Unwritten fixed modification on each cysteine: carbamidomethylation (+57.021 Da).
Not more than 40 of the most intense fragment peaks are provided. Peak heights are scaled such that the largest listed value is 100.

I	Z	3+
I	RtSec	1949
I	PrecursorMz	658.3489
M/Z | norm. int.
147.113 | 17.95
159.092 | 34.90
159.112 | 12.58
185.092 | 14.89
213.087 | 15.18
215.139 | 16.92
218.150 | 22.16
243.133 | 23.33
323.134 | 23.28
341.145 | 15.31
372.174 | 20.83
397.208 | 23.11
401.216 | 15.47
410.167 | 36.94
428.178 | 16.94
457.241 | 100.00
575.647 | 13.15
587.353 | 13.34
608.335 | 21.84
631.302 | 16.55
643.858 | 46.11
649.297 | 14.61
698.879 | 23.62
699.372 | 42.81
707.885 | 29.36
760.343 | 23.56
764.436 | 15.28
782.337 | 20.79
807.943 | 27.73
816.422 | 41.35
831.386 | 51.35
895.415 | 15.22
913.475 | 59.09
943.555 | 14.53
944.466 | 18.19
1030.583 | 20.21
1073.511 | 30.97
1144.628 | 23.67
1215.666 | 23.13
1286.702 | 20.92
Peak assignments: 147.113 = y1 | 213.087 = b2-H2O | 218.150 = y2 | 341.145 = b3-H2O | 428.178 = b4-H2O | 457.241 = int(QSLQ) | 587.353 = y5 | 608.335 = y11^2+ | 643.858 = y12^2+ | 698.879 = y13-H2O^2+ | 699.372 = y13-NH3^2+ | 707.885 = y13^2+ | 807.943 = y15^2+ | 943.555 = y8 | 1030.583 = y9 | 1144.628 = y10 | 1215.666 = y11 | 1286.702 = y12
Peptide: ETQSLQAANSDLKQQLAK (0.99)
PTMs: none
Elemental formula: C82H141N25O31
Mass error: +1.2 ppm
Explained intensity: 48%
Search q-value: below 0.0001
Organism: Sordaria macrospora
Order not fixed by the main ion series: E1-Q3, S4-L5, D11-K13, Q14-L16

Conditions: The sample under study is from Sordaria macrospora. Conditions of this sample: strain: R19027 (wild type); genotype: wild type; genome: PRJNA391581; material: mycelium; time: 7 days; medium: BMM liquid medium; method: trypsin digestion, pH 8. Digest: trypsin.